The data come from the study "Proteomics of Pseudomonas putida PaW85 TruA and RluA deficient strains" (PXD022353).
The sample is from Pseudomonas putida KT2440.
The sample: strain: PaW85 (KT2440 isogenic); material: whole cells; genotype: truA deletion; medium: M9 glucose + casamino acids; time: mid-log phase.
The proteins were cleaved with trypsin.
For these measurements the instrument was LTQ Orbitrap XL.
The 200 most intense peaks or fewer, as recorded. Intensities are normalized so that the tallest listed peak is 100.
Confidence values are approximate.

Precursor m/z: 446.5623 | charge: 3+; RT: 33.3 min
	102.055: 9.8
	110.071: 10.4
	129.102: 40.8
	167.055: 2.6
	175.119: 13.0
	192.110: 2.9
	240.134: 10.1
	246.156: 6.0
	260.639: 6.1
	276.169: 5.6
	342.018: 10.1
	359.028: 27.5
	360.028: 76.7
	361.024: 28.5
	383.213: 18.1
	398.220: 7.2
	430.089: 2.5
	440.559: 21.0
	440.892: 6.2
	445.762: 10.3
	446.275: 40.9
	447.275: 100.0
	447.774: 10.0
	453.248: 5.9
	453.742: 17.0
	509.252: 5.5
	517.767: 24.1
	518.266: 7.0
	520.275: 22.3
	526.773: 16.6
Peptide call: EGVEQFKHHAR
Probability correct: 99%
Chemical formula: C58H88N20O17
Calculated mass: 1336.6636 Da
Cleavages seen: 6 of 10
Precursor neutral mass: 1336.665 Da
Residues the ladder does not order: E1-V3, E4-Q5, F6-K7
Assigned peaks:
a1: 102.055
imm(H): 110.071
y1: 175.119
y3^2: 192.110
y2: 246.156
y4^2: 260.639
FK internal: 276.169
y3: 383.213
y6^2: 398.220
precursor-18^3: 440.559
precursor-18^3 M+1: 440.892
y7-17^2: 453.742
y8-18^2: 517.767
y8-18^2 M+1: 518.266
y4: 520.275
y8^2: 526.773